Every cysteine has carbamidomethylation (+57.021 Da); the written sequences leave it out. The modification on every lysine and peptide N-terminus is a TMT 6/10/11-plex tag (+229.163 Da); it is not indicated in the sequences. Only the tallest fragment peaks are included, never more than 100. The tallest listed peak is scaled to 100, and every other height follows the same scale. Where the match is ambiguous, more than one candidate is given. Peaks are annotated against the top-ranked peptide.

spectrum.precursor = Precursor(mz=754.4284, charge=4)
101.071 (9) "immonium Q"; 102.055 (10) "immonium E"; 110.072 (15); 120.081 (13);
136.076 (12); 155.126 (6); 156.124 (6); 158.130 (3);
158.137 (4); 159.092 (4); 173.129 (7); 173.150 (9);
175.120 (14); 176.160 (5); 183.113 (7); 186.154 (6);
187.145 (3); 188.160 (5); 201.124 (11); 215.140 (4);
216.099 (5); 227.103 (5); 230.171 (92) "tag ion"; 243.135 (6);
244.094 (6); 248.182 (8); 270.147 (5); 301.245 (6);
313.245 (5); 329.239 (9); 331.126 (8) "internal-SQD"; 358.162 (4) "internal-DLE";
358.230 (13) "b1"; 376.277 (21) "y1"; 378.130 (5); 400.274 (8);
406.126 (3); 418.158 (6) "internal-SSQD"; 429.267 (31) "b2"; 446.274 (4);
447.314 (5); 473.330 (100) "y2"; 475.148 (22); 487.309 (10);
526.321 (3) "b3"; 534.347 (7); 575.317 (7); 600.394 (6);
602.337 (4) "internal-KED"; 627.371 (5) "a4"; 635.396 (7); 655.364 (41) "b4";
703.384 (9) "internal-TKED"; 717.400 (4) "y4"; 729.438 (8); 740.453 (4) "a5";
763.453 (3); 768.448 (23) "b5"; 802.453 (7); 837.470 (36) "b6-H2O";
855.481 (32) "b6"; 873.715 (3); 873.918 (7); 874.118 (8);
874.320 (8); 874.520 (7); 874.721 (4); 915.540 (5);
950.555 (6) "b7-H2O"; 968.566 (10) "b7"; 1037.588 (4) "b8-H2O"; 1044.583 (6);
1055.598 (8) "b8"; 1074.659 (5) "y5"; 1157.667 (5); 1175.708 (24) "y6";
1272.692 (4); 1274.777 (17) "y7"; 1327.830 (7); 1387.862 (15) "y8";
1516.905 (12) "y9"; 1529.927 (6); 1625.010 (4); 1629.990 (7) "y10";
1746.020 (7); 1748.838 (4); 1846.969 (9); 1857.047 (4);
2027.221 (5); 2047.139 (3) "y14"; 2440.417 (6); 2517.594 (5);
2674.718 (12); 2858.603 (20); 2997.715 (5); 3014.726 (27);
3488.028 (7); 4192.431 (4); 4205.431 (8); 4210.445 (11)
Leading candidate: QAPELSLSSQDLELVTKEDPK
Est. probability: 99%
Elemental formula: C124[13C]12H227N28[15N]3O44 | Monoisotopic mass: 3013.6792 Da | Precursor error: +1.8 ppm | Bond coverage: 17 of 20 | Neutral mass: 3013.684 Da | Order not shown by the fragments: S9-D11, E18-D19

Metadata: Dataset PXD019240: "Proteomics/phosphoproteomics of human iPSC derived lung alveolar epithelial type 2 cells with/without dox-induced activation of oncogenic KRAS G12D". The biological source of the sample is Homo sapiens. Sample details: strain: iPSC line with NKX2-1 GFP and SFTPC tdTomato reporters; material: iPSC-derived alveolar epithelial type 2 cells; genotype: doxycycline-inducible KRAS G12D in AAVS1; extract: whole proteome; tmt mix: doxycycline vs vehicle. Proteolytic enzyme: trypsin. Acquired on Q Exactive HF-X. Processing: isotope clusters collapsed and converted to charge 1; other peaks left as measured.